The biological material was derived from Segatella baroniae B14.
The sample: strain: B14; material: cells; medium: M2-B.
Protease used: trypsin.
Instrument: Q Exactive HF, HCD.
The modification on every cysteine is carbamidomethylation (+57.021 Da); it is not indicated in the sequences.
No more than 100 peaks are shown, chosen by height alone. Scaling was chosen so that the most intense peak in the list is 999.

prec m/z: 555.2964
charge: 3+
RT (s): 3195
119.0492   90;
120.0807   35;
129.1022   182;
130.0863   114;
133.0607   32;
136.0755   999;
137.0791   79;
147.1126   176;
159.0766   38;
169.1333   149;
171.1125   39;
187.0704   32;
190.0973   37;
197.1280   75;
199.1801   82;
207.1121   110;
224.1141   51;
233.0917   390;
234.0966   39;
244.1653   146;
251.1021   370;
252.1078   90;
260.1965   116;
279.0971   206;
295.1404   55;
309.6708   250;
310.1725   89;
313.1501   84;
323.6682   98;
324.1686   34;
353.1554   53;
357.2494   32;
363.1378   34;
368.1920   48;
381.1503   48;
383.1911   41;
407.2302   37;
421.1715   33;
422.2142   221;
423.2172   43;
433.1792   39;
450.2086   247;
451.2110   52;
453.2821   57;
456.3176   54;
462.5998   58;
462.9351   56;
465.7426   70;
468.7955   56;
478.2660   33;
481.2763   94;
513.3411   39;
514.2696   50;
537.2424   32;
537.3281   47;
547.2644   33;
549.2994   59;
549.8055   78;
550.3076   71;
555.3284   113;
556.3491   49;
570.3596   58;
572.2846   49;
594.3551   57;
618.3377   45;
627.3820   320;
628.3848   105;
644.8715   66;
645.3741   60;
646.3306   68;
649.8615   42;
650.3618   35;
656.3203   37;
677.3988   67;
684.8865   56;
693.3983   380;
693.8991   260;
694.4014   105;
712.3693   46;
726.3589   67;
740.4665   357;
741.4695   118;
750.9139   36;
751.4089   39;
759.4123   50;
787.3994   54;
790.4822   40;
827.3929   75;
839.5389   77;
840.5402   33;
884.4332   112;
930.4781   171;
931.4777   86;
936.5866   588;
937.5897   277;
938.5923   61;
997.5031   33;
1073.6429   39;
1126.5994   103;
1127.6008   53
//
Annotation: y1 at 147.1126; y2 at 260.1965; y4 at 456.3176; y5 at 513.3411; y6 at 570.3596; y7 at 627.3820; y8 at 740.4665; y9 at 839.5389; y10 at 936.5866; y10²⁺ at 468.7955; y11 at 1073.6429; y11²⁺ at 537.3281; y13²⁺ at 644.8715; y14²⁺ at 693.3983; y14³⁺ at 462.5998; y15²⁺ at 750.9139; b2 at 279.0971; y1-H2O at 129.1022; y1-NH3 at 130.0863; y14-NH3²⁺ at 684.8865; a2 at 251.1021; precursor-H2O³⁺ at 549.2994; int. PV-CO at 169.1333; int. LG at 171.1125; int. PV at 197.1280; int. NH-CO at 224.1141; int. NH at 252.1078; int. PTN-H2O at 295.1404; int. PTN at 313.1501; int. TNH at 353.1554; int. PTNH at 450.2086; int. PVLGGG at 481.2763; int. PTNHP at 547.2644; int. PTNHPV at 646.3306; Imm-Y at 136.0755; Imm-Y 13C at 137.0791; int. PTNH 13C at 451.2110; y14³⁺ 13C at 462.9351; y7 13C at 628.3848; y13²⁺ 13C at 645.3741; y14²⁺ 13C at 693.8991; y14²⁺ 13C2 at 694.4014; y8 13C at 741.4695; y15²⁺ 13C at 751.4089; y9 13C at 840.5402; y10 13C at 937.5897; y10 13C2 at 938.5923
ID: YDPTNHPVLGGGPVIK
Confidence: very strong, 99%
Could also be: nothing close
Modifications: none | Chemical formula: C76H118N20O22 | Theoretical neutral mass: 1662.8730 Da | From protein: M18 family aminopeptidase (PBR_1779, D8DW69) | Protein positions: 323-338 | Taxon: Segatella baroniae | Observed mass: 1662.867 Da | Order not fixed by the main ion series: T4-N5, P13-V14